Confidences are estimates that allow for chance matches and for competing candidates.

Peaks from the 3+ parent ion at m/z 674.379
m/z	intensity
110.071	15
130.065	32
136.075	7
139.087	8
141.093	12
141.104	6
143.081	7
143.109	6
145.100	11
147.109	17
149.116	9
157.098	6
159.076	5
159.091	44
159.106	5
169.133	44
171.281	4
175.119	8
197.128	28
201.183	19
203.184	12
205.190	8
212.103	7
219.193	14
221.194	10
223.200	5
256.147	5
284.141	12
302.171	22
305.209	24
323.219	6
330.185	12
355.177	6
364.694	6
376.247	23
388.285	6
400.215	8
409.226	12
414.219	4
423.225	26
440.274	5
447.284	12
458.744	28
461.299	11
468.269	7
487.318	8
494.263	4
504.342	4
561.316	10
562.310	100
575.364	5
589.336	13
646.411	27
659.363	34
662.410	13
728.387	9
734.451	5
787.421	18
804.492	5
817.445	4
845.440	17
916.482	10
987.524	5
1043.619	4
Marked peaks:
302.171,y3 +PVS
376.247,b1 +[iTRAQ8plex]-A
447.284,b2 +A
562.310,b3 +D
659.363,b4 +P
845.440,b5 +W
916.482,b6 +A
987.524,b7 +A
817.445,a5
355.177,int(PWA)
662.410,int(SAAK[iTRAQ8plex])
159.091,imm(W)
305.209,whole tag
Candidate: [iTRAQ8plex]-AADPWAAASAAK[iTRAQ8plex]PVS (very strong)
Monoisotopic mass: 2020.1203 Da
Share of listed intensity explained: 36%
Backbone bonds with an ion: 8 of 14
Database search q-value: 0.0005
Termini: one end was not made by the enzyme
Order not shown by the fragments: A8-K12, P13-S15

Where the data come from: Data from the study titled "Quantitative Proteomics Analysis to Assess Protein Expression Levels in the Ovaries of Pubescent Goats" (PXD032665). Species of origin: Capra hircus. Experimental condition: strain: Anhui white goat; material: ovary; itraq mix: prepubertal and pubertal ovaries. Peptides were generated by digestion with trypsin. Acquisition instrument: Q Exactive HF.